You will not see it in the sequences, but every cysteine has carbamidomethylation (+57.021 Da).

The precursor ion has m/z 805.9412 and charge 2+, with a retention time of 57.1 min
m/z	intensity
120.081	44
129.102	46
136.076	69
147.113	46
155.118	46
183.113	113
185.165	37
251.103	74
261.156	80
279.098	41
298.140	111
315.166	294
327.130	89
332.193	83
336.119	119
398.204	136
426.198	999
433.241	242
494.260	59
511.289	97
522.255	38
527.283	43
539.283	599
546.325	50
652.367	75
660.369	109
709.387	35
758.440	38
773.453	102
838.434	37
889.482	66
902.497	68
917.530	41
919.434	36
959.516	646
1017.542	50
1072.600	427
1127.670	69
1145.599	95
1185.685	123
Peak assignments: 147.113 y1, 261.156 y2, 332.193 y3, 433.241 y4, 546.325 y5, 660.369 y6, 773.453 y7, 902.497 y8, 959.516 y9, 1072.600 y10, 1185.685 y11, 183.113 b2, 298.140 b3, 426.198 b4, 539.283 b5, 652.367 b6, 709.387 b7, 838.434 b8, 129.102 y1-H2O, 315.166 y3-NH3, 522.255 b5-NH3, 155.118 a2, 398.204 a4, 511.289 a5
Proposed peptides:
#1 (+26.02)-VGDQLLGEINITANK	85%
Theoretical neutral mass: 1609.8675 Da
Precursor error: +0.2 ppm
Share of listed intensity explained: 83%
Bonds covered: 13 of 14
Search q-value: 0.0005
Taxon: Synechocystis sp.
Neutral mass: 1609.868 Da
Residues the ladder does not order: V1-G2

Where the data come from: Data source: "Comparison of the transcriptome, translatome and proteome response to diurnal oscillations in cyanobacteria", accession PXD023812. Sample: Synechocystis sp. PCC 6803 substr. GT-I. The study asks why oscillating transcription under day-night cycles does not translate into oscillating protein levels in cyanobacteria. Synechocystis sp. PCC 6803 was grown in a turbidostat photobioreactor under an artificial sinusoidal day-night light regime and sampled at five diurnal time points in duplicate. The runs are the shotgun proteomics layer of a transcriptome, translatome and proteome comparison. Sample details: strain: PCC 6803 substrain GT-I; material: cells; medium: BG-11; setting: turbidostat photobioreactor, artificial day-night light regime, 7% CO2. Peptides were generated by digestion with trypsin. These are HCD spectra acquired on Q Exactive HF.